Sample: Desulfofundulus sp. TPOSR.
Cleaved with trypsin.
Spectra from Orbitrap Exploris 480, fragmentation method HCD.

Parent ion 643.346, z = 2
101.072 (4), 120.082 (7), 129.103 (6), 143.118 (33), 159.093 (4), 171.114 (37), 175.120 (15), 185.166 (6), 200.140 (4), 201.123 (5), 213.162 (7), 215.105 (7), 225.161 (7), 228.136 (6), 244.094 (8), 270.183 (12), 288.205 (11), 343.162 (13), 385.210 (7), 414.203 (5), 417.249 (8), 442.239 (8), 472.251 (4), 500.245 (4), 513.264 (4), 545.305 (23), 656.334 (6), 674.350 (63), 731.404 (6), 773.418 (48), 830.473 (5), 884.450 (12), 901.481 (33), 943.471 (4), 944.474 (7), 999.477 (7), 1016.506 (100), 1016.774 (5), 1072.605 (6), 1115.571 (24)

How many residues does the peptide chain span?
It contains 11 residues.

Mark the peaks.
1016.506 -> y8, 674.350 -> y5, 773.418 -> y6, 171.114 -> b2, 143.118 -> a2, 901.481 -> y7, 1115.571 -> y9, 545.305 -> y4, 175.120 -> y1, 343.162 -> int VDQ, 884.450 -> y7-NH3, 270.183 -> b3, 288.205 -> y2, 244.094 -> int DQ, 442.239 -> y7-H2O²⁺, 417.249 -> y3, 999.477 -> y8-NH3, 213.162 -> int LV, 385.210 -> b4, 215.105 -> int VD, 228.136 -> int QV, 185.166 -> int LV-CO, 656.334 -> y5-H2O, 101.072 -> immonium Q, 200.140 -> int QV-CO, 513.264 -> b5, 500.245 -> y8-NH3²⁺

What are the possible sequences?
GLVDQVEQELR
Match confidence: near certain
Competing matches: none

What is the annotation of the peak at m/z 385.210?
It is b4 at m/z 385.210: the first 4 residues (GLVD), charge 1+.